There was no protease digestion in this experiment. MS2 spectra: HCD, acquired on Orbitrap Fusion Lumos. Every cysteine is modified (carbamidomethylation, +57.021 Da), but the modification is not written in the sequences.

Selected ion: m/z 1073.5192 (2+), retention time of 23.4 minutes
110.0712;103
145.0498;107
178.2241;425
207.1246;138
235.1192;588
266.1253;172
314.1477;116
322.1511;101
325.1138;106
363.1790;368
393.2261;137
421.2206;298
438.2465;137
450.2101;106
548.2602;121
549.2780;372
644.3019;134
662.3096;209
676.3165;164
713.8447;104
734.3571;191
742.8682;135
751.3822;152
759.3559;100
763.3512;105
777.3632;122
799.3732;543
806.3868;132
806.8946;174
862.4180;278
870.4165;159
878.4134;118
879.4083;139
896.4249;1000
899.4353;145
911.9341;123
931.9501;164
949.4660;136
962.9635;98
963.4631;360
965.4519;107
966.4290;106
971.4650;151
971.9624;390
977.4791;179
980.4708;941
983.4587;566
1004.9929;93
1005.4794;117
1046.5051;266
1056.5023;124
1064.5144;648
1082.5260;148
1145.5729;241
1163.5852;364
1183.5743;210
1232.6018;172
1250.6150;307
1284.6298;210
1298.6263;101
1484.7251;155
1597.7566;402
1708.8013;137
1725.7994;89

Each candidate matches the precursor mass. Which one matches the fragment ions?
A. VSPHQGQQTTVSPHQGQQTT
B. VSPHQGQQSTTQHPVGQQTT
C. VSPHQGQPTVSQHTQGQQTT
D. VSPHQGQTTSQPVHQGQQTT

VSPHQGQQTTVSPHQGQQTT (A). Tally of matched b and y ions: 23 for A, 14 for B, 15 for C and 14 for D.

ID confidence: confident, 99%
Peak assignments: 896.4249 (y8+) | 980.4708 (y18++) | 1064.5144 (b10+) | 235.1192 (int. PH) | 983.4587 (y9+) | 799.3732 (y7+) | 1597.7566 (y15+) | 971.9624 (y18-NH3++) | 549.2780 (b5+) | 363.1790 (int. PHQ) | 1163.5852 (b11+) | 963.4631 (b9+) | 1250.6150 (b12+) | 421.2206 (b4+) | 862.4180 (b8+) | 1046.5051 (b10-H2O+) | 1145.5729 (b11-H2O+) | 1284.6298 (y12+) | 1183.5743 (y11+) | 662.3096 (y6+) | 734.3571 (b7+) | 806.8946 (b15++) | 1232.6018 (b12-H2O+) | 266.1253 (int. HQ) | 931.9501 (y17++) | 676.3165 (int. PHQGQQ) | 1484.7251 (b14+) | 971.4650 (y18-H2O++) | 1082.5260 (y10+) | 899.4353 (b17++) | 879.4083 (y8-NH3+) | 207.1246 (int. PH-CO) | 393.2261 (a4+) | 1708.8013 (y16-NH3+) | 742.8682 (b14++) | 644.3019 (y6-H2O+) | 548.2602 (int. PHQGQ) | 878.4134 (y8-H2O+) | 1005.4794 (b19-NH3++) | 314.1477 (int. QGQ) | 965.4519 (y9-H2O+) | 966.4290 (y9-NH3+) | 450.2101 (int. SPHQ) | 110.0712 (imm H) | 322.1511 (int. SPH) | 1004.9929 (b19-H2O++) | 1725.7994 (y16+)